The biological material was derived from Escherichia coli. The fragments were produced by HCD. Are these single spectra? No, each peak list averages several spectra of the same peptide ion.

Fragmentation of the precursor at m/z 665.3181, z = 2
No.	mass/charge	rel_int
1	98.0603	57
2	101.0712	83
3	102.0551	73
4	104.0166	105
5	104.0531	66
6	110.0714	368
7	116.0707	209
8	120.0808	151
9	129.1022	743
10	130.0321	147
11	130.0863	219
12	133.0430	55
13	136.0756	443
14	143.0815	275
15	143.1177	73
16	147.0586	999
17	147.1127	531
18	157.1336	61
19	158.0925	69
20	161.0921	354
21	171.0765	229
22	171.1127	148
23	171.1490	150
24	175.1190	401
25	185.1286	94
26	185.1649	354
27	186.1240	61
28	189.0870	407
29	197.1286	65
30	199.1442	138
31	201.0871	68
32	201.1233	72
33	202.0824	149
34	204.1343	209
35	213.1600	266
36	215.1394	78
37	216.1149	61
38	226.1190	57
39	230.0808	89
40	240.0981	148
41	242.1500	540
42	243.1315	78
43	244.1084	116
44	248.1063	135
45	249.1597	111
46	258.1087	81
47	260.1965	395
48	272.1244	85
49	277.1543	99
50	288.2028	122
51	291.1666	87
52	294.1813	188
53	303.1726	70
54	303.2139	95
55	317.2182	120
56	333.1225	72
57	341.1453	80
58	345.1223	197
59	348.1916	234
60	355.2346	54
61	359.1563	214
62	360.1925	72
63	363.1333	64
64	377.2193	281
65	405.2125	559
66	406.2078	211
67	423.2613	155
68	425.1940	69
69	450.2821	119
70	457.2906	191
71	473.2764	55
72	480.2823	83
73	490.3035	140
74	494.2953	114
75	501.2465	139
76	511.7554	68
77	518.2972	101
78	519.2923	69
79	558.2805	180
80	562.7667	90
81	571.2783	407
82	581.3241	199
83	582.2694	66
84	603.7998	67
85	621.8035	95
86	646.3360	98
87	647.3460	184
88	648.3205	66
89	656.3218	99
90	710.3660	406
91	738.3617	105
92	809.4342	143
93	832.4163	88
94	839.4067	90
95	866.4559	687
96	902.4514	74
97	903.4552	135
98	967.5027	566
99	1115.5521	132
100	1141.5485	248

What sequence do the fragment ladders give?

The precursor has m/z 665.3181 and charge 2+, which gives a neutral mass of 1328.622 Da.

The y-ion series, read from the C-terminus, with a start of 19.018 (water plus a proton):
y1 147.1127: +128.0949 = K
y2 303.2139: +156.1012 = R
y3 450.2821: +147.0682 = F
y4 581.3241: +131.0420 = M
y5 710.3660: +129.0419 = E
y6 809.4342: +99.0682 = V
y7 866.4559: +57.0217 = G
y8 967.5027: +101.0468 = T
y 1141.5485: +174.0458 = maybe A + C, or S + S; order not shown
End of the y ladder to MH+: 188.08 = maybe G + M, or S + T; order not shown

Stepping through the b ions from the N-terminus, beginning from a proton (1.007):
b2 189.0870: +188.0797 = maybe G + M, or S + T; order not shown
b 363.1333: +174.0463 = maybe A + C, or S + S; order not shown

Partial sequence: (188.0797 Da)(174.0463 Da)TGVEMFRK.

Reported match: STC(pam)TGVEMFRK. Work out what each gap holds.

188.0797 = ST (calculated 188.080)
174.0463 = C(pam) (calculated 174.046)
Peptide mass: 1328.622 Da (calculated).

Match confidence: confident, 99%
Interpreted peaks:
E immonium: 102.0551
M immonium: 104.0531
F immonium: 120.0808
y1-H2O: 129.1022
y1-NH3: 130.0863
y1: 147.1127
a2: 161.0921
b2-H2O: 171.0765
b2: 189.0870
y2: 303.2139
int(C(pam)TG): 333.1225
b3-H2O: 345.1223
b3: 363.1333
y3: 450.2821
y9-NH3(2+): 562.7667
y9(2+): 571.2783
y4: 581.3241
y10(2+): 621.8035
y5: 710.3660
y6: 809.4342
y7: 866.4559
y8: 967.5027
y9: 1141.5485